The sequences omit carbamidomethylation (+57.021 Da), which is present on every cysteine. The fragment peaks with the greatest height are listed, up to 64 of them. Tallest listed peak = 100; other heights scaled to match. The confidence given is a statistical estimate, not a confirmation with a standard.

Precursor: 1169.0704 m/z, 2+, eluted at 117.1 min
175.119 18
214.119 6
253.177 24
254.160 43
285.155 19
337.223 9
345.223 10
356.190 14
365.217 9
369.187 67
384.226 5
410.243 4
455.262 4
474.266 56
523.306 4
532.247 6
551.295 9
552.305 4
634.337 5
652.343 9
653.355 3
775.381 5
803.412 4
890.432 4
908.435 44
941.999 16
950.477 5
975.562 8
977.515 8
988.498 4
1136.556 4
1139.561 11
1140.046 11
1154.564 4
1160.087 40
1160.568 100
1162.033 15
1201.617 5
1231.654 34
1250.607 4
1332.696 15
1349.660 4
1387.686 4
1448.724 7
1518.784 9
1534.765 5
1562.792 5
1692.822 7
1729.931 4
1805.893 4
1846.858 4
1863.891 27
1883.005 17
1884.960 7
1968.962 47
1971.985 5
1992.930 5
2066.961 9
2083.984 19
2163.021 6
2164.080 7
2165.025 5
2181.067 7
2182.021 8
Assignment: RPDYISAFWNVVNWDEVAR (prob. 0.99)
Modifications: none
Precursor mass error: -3.2 ppm
Explained intensity: 60%
Bond coverage: 15 of 18
Source protein: Superoxide dismutase (BATR1942_10825, A0ABM5LYY9)
Measured neutral mass: 2336.126 Da
Labelled peaks:
mz,ion
1160.57,precursor-NH3^2
369.19,b3
474.27,y4
1968.96,y16
254.16,b2
1160.09,precursor-H2O^2
1863.89,b15
2083.98,y17
175.12,y1
345.22,y3
2066.96,y17-NH3
2181.07,y18
1448.72,b12
1692.82,y14
532.25,b4
214.12,int NV
2163.02,b18
1562.79,b13
1201.62,y10
1992.93,b16
950.48,b8
775.38,y6
1534.77,y12
1387.69,y11
1136.56,b9
803.41,b7
988.50,y8
1846.86,b15-NH3
1349.66,b11
1250.61,b10
1805.89,y15

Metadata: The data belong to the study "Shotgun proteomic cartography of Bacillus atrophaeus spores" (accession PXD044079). The sample material stems from Bacillus atrophaeus ATCC 9372. Sample conditions: strain: ATCC 9372; material: spores; extract: SDS-PAGE single band, trypsin digest. Proteins were proteolysed with trypsin. Mass spectrometer used: Q Exactive HF.